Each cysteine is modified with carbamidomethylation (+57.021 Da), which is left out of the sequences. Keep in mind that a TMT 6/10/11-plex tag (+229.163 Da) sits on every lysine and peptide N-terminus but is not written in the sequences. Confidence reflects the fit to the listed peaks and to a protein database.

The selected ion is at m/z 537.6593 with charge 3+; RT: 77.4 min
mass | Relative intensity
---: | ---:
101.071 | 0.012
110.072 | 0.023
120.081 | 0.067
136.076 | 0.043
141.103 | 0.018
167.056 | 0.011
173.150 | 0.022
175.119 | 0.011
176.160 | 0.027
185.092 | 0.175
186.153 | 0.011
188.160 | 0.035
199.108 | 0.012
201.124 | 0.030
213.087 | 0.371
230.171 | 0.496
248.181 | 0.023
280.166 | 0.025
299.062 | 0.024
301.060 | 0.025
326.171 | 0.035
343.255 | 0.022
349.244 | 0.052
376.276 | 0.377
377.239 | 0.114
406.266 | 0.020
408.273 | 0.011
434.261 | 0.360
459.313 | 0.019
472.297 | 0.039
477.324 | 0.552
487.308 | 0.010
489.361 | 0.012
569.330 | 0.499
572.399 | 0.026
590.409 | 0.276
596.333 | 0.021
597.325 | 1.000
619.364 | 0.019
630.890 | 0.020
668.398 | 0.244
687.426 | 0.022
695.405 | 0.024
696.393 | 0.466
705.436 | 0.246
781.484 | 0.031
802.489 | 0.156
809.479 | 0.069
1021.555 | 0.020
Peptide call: FGYVLPDITK
Chance of being right: 0.99
Mods: only the fixed ones | Chemical formula: C72[13C]8H125N13[15N]2O19 | Explained intensity: 92% | Backbone bonds with an ion: 9 of 9 | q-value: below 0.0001 | Species: Mus musculus | Observed mass: 1609.956 Da
Identified fragments:
120.081	immonium F
136.076	immonium Y
185.092	internal PD-CO
213.087	internal PD
230.171	tag ion
326.171	internal LPD
349.244	a1
376.276	y1
377.239	b1
406.266	a2
434.261	b2
459.313	y2-H2O
477.324	y2
569.330	a3
572.399	y3-H2O
590.409	y3
597.325	b3
668.398	a4
687.426	y4-H2O
696.393	b4
705.436	y4
781.484	a5
802.489	y5
809.479	b5
1021.555	b7

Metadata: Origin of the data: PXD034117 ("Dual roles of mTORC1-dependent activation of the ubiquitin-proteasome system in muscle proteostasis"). Source organism: Mus musculus. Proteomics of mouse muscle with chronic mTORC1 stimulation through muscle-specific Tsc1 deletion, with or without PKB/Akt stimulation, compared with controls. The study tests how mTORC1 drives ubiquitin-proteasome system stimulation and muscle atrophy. Conditions of this sample: material: skeletal muscle. Proteins were digested with trypsin. Instrument for these spectra: Q Exactive HF.